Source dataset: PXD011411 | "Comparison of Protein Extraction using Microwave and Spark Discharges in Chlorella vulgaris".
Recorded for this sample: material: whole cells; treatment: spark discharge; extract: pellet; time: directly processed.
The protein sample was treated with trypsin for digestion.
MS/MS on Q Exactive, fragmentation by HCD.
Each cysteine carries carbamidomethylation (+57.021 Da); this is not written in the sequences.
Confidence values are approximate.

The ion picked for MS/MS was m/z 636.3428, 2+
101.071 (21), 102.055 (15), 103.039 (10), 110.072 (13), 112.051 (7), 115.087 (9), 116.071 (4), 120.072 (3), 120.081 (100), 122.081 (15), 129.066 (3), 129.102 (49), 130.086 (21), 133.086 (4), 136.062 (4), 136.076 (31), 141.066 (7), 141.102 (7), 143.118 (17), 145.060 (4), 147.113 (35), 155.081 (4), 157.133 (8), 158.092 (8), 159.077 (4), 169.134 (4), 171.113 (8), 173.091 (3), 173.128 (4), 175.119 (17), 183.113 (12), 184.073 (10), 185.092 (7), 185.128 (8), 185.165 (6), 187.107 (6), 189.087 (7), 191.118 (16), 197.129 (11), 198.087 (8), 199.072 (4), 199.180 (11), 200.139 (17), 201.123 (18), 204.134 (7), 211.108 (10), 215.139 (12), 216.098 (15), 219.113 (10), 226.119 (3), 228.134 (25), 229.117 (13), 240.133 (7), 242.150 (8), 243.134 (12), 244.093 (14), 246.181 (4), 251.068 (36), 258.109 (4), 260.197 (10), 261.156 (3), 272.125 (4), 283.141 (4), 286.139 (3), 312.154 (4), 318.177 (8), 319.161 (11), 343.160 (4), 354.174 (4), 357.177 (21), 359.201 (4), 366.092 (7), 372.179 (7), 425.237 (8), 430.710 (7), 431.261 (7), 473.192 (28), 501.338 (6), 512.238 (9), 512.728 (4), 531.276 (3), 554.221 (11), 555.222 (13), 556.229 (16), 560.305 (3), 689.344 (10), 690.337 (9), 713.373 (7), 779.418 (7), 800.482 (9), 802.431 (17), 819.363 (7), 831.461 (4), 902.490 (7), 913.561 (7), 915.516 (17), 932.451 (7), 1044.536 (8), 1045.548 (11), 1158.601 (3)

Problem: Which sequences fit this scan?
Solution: INELIEELGNK, almost certain, 99%

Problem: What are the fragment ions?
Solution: 129.10 (y1-18), 147.11 (y1), 228.13 (b2), 357.18 (b3), 130.09 (y1-17), 200.14 (a2), 802.43 (y7), 915.52 (y8), 102.06 (imm. E), 689.34 (y6), 211.11 (b2-17), 318.18 (y3), 431.26 (y4), 1158.60 (y10), 261.16 (y2), 560.31 (y5)